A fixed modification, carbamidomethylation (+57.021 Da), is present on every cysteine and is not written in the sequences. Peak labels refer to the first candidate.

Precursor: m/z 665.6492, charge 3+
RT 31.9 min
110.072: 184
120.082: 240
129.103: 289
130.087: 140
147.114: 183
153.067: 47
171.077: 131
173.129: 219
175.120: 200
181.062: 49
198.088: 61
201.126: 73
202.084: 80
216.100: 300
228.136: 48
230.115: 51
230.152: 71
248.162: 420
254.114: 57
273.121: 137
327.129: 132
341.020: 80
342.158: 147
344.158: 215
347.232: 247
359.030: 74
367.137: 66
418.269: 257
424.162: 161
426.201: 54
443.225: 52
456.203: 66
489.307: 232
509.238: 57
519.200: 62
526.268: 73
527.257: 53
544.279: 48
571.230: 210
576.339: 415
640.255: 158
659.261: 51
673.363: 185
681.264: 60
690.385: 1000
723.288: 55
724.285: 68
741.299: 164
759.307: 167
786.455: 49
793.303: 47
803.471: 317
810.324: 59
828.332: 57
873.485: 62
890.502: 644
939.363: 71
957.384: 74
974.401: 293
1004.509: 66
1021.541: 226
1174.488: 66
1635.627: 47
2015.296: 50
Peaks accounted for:
147.11,y1
248.16,y2
347.23,y3
418.27,y4
489.31,y5
576.34,y6
690.39,y7
803.47,y8
890.50,y9
1021.54,y10
342.16,b3
456.20,b4
571.23,b5
759.31,b7
974.40,b9
129.10,y1-18
130.09,y1-17
230.15,y2-18
201.13,y4-17^2
673.36,y7-17
1004.51,y10-17
640.26,b6-18
741.30,b7-18
828.33,b8-18
957.38,b9-17
198.09,int. SQ-18
202.08,int. NS
216.10,int. SQ
228.14,int. LN
230.12,int. SAA
273.12,int. NSA
344.16,int. NSAA
367.14,int. HND
424.16,int. GHND
110.07,imm(H)
120.08,imm(F)
Candidate peptides:
1. FGHNDSTSQMSLNSAAVTK, probability 0.99
Modifications: none
Calculated mass: 1993.9164 Da
Matched intensity: 79%
Backbone bonds with an ion: 14 of 18
Taxon: Homo sapiens
Precursor neutral mass: 1993.926 Da

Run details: The sample analysed here came from Homo sapiens. Precursors were fragmented using HCD.